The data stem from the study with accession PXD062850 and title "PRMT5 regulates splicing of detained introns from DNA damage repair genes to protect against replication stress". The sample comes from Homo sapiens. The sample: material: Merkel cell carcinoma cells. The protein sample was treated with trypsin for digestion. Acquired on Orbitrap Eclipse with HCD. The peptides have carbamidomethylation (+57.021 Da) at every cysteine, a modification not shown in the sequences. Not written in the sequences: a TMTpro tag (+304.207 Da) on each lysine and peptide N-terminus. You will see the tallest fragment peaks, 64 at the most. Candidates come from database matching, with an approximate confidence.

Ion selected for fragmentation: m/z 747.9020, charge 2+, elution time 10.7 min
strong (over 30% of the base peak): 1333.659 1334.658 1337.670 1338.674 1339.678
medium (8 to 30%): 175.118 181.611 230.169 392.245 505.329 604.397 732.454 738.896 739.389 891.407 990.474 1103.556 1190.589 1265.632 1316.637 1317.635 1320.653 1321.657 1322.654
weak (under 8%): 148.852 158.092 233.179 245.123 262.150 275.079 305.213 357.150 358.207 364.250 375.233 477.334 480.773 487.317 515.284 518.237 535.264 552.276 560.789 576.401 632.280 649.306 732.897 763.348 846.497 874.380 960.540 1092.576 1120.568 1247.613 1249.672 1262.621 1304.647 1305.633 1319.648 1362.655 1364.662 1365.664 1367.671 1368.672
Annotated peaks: 175.12 y1 +R; 262.15 y2 +S; 375.23 y3 +L; 535.26 y4 +C; 649.31 y5 +N; 763.35 y6 +N; 891.41 y7 +Q; 990.47 y8 +V; 1103.56 y9 +L; 392.25 b1 +S; 505.33 b2 +L; 604.40 b3 +V; 732.45 b4 +Q; 846.50 b5 +N; 960.54 b6 +N; 1120.57 b7 +C; 158.09 y1-NH3; 245.12 y2-NH3; 358.21 y3-NH3; 518.24 y4-NH3; 632.28 y5-NH3; 874.38 y7-NH3; 487.32 b2-H2O; 364.25 a1; 477.33 a2; 576.40 a3; 1092.58 a7; 738.90 precursor-H2O++; 739.39 precursor-NH3++; 357.15 int QNN; 305.21 tag ion
Ranked matches: {"SLVQNNCLSR": 0.99}
Modified residues: only the fixed ones
Formula: C55[13C]7H108N18[15N]2O20S
Theoretical neutral mass: 1493.7945 Da
Intensity explained: 31%
Backbone bonds with an ion: 9 of 9
Protein: SWI/SNF complex subunit SMARCC2 (SMARCC2, Q8TAQ2)
Protein positions: 130-139
Organism: Homo sapiens